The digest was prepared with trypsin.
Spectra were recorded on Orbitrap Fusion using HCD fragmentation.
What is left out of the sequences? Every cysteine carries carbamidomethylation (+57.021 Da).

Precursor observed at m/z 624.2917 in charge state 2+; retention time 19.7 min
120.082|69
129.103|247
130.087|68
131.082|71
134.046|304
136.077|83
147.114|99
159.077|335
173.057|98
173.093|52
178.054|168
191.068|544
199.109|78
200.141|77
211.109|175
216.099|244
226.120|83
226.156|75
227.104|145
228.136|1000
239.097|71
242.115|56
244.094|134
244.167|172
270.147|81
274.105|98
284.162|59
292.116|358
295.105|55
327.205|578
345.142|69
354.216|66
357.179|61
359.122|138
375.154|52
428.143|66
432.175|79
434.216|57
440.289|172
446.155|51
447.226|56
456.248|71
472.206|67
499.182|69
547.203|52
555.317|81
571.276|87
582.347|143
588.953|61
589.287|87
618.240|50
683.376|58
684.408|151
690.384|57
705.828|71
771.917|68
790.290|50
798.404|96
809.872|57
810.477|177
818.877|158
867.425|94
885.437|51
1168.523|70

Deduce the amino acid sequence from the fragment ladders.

The precursor appears at m/z 624.2917 with charge 2+; its neutral mass is 1246.569 Da.

Stepping through the y ions from the C-terminus, beginning from water plus a proton (19.018):
y1 134.046: +115.028 = D
y2 191.068: +57.022 = G
y3 292.116: +101.048 = T
Remainder from the last y ion to MH+: 955.46 = a gap of unknown composition

In the b series, reading runs from the N-terminus and begins at a proton (1.007):
b2 228.136: +227.129 = a gap, perhaps A + R, or L/I + N, or Q + V
b3 327.205: +99.069 = V
b4 440.289: +113.084 = L/I
b5 555.317: +115.028 = D
b6 683.376: +128.059 = Q
b7 798.404: +115.028 = D
b8 885.437: +87.033 = S

Joining the ladders at b 885.437 and y 292.116: 71.03 = A

Sequence with mass gaps: [227.129]VLDQDSATGD. L = Leu or Ile.

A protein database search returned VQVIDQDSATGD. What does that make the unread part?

227.129: VQ, 227.127 by calculation
Whole peptide: calculated 1246.568 Da, measured 1246.569.

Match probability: 99%
Fragment annotation:
- 134.046: y1 +D
- 191.068: y2 +G
- 292.116: y3 +T
- 228.136: b2 +VQ
- 327.205: b3 +V
- 440.289: b4 +I
- 555.317: b5 +D
- 683.376: b6 +Q
- 798.404: b7 +D
- 885.437: b8 +S
- 173.057: y2-H2O
- 274.105: y3-H2O
- 345.142: y4-H2O
- 432.175: y5-H2O
- 547.203: y6-H2O
- 790.290: y8-H2O
- 211.109: b2-NH3
- 867.425: b8-H2O
- 200.141: a2
- 131.082: internal SA-CO
- 159.077: internal SA
- 173.093: internal AT
- 216.099: internal DQ-CO
- 244.094: internal DQ
- 357.179: internal IDQ
- 359.122: internal DQD
- 375.154: internal DSAT
- 446.155: internal DQDS
- 456.248: internal QVID
- 472.206: internal IDQD